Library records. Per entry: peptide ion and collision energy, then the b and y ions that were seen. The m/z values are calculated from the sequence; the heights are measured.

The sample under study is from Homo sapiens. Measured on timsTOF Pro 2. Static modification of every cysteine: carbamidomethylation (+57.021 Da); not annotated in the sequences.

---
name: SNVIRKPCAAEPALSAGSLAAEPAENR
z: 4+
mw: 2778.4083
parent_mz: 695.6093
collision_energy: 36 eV
x: [289.162, 301.151, 489.242, 549.298, 570.336, 586.294, 613.819, 662.346, 697.864, 698.431, 715.337, 754.406, 786.374, 797.922, 833.441, 857.411, 861.951, 905.467, 962.009, 970.495, 1097.568, 1097.588, 1114.549, 1185.586, 1226.631, 1385.702, 1394.721]
intensity: [0.17, 0.28, 0.37, 0.29, 0.25, 1.00, 0.43, 0.27, 0.67, 0.38, 0.57, 0.67, 0.85, 0.25, 0.30, 0.50, 0.04, 0.44, 0.31, 0.35, 0.10, 0.25, 0.26, 0.12, 0.17, 0.05, 0.21]
ion: ["y2", "b3", "y4", "b10^2", "b5", "y5", "b11^2", "b12^2", "b13^2", "b6", "y6", "b14^2", "y7", "b15^2", "b16^2", "y8", "b17^2", "b18^2", "b19^2", "y9", "b22^2", "b10", "y11", "y12", "b11", "y14", "b13"]

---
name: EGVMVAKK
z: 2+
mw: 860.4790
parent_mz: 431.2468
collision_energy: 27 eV
x: [275.208, 286.140, 346.245, 445.313, 576.354, 675.422, 715.381, 732.444]
intensity: [0.57, 0.52, 0.58, 0.94, 1.00, 0.47, 0.23, 0.26]
ion: ["y2", "b3", "y3", "y4", "y5", "y6", "b7", "y7"]

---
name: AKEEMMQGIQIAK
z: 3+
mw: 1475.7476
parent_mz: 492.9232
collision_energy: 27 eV
x: [331.234, 379.232, 453.196, 458.225, 459.293, 572.377, 589.265, 629.398, 720.305, 757.457, 888.497, 905.386, 1019.538, 1146.528]
intensity: [0.16, 0.27, 0.16, 0.62, 0.32, 0.29, 0.56, 1.00, 0.35, 0.56, 0.36, 0.25, 0.20, 0.05]
ion: ["y3", "y7^2", "b8^2", "b4", "y4", "y5", "b5", "y6", "b6", "y7", "y8", "b8", "y9", "b10"]

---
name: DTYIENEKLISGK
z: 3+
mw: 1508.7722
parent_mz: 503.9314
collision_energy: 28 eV
x: [291.166, 404.250, 509.282, 517.334, 565.824, 645.429, 647.356, 774.472, 888.515, 1017.557, 1130.642]
intensity: [0.33, 0.29, 0.87, 0.42, 0.89, 1.00, 0.31, 0.30, 0.50, 0.15, 0.21]
ion: ["y3", "y4", "y9^2", "y5", "y10^2", "y6", "y11^2", "y7", "y8", "y9", "y10"]

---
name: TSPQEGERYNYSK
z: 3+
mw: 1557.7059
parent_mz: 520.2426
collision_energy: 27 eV
x: [234.145, 397.208, 415.711, 508.743, 511.251, 573.265, 600.262, 637.294, 674.314, 685.820, 729.305, 1016.480, 1145.522, 1162.512, 1273.581]
intensity: [0.21, 0.25, 0.41, 0.21, 0.10, 0.20, 0.19, 0.49, 0.26, 1.00, 0.18, 0.19, 0.19, 0.14, 0.30]
ion: ["y2", "y3", "y6^2", "y8^2", "y4", "y9^2", "b6", "y10^2", "y5", "y11^2", "b7", "y8", "y9", "b10", "y10"]

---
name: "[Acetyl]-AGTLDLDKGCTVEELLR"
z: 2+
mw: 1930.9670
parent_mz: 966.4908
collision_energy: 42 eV
x: [272.124, 288.203, 385.208, 500.235, 530.330, 613.319, 659.372, 728.346, 758.441, 859.488, 913.463, 1019.519, 1076.541, 1174.541, 1204.635, 1319.662]
intensity: [1.00, 0.12, 0.51, 0.56, 0.35, 0.75, 0.85, 0.61, 0.99, 0.52, 0.65, 0.67, 0.71, 0.35, 0.12, 0.57]
ion: ["b3", "y2", "b4", "b5", "y4", "b6", "y5", "b7", "y6", "y7", "b9", "y8", "y9", "b11", "y10", "y11"]

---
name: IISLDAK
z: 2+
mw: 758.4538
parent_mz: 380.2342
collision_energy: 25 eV
x: [218.150, 333.177, 446.261, 533.293, 646.377]
intensity: [0.33, 0.45, 0.11, 1.00, 0.74]
ion: ["y2", "y3", "y4", "y5", "y6"]